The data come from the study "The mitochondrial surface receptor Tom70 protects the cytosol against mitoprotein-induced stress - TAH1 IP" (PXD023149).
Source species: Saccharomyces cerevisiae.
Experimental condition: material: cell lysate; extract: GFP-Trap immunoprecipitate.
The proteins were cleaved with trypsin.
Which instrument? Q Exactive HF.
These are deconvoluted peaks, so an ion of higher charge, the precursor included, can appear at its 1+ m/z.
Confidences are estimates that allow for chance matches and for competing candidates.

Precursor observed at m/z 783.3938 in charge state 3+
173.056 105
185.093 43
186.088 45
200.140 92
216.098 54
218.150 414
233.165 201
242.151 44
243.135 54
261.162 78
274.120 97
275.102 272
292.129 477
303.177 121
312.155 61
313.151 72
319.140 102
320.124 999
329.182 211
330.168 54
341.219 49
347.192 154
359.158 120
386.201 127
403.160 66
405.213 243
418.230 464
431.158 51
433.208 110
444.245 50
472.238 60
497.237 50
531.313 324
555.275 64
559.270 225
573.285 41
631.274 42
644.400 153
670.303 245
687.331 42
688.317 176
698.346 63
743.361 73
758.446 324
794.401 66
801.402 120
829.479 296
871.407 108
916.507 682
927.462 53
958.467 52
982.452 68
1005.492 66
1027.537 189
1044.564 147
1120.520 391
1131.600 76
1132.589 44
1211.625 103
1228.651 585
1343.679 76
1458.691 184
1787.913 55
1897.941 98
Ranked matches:
1) N[Deamidated]GFIQ[Deamidated]SLKDDPSQSANLLAEAK - highly likely
Mods: deamidation on N1 and deamidation on Q5; Molecular formula: C101H162N26O38; Calculated mass: 2347.1543 Da; Intensity explained: 77%; From protein: Immunoglobulin G-binding protein A (spa, P38507); Taxon: Staphylococcus aureus; Residues whose order the peaks leave open: N1-G2, Q5-K8, A21-K22
Fragment ions: 173.056 (b2), 185.093 (internal-PS), 186.088 (internal-AN), 200.140 (y2-H2O), 216.098 (internal-SQ), 218.150 (y2), 233.165 (internal-FI-CO), 243.135 (internal-IQ[Deamidated]), 261.162 (internal-FI), 292.129 (a3), 313.151 (internal-PSQ), 320.124 (b3), 329.182 (y3-H2O), 330.168 (y3-NH3), 341.219 (internal-NLL), 347.192 (y3), 359.158 (internal-KDD), 386.201 (internal-SANL), 405.213 (a4), 418.230 (y4), 433.208 (b4), 444.245 (internal-SLKD), 472.238 (internal-LKDD), 531.313 (y5), 631.274 (b6-H2O), 644.400 (y6), 758.446 (y7), 829.479 (y8), 916.507 (y9), 1005.492 (b9), 1027.537 (y10-NH3), 1044.564 (y10), 1120.520 (b10), 1131.600 (y11), 1211.625 (y12-NH3), 1228.651 (y12), 1343.679 (y13), 1458.691 (y14), 1897.941 (y18-H2O)